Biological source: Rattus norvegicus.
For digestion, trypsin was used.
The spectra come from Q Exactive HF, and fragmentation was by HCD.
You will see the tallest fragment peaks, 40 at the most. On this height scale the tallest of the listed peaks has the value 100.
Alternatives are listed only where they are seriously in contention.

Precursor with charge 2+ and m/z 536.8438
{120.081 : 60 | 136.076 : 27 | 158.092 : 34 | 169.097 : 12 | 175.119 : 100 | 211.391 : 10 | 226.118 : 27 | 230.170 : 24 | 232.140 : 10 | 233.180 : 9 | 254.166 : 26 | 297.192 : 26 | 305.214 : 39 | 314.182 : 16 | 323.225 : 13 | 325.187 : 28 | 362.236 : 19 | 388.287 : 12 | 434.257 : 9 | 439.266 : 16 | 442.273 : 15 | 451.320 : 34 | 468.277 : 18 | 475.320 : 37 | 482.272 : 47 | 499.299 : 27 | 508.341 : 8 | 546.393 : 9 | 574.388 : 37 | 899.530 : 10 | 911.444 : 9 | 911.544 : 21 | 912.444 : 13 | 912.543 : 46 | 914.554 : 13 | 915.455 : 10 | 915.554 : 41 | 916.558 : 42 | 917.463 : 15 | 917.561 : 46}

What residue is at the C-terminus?
R (arginine).

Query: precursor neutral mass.
With 1.00728 as the proton mass, (m/z − 1.00728) × 2 = 1071.673 Da.

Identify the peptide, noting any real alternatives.
1. (+304.21)-GLVPAGVR, 95%

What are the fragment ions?
158.092 = y1-NH3; 175.119 = y1; 226.118 = PAG internal; 305.214 = cleaved tag; 314.182 = y3-NH3; 325.187 = VPAG internal; 362.236 = b1; 475.320 = b2; 482.272 = y5-NH3; 499.299 = y5; 546.393 = a3; 574.388 = b3

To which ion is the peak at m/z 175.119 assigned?
The m/z 175.119 peak is y1, meaning the last residue (R), charge 1+.

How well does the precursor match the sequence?
The error is +0.5 ppm relative to the theoretical m/z of 536.8435.

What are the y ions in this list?
y1 and y5.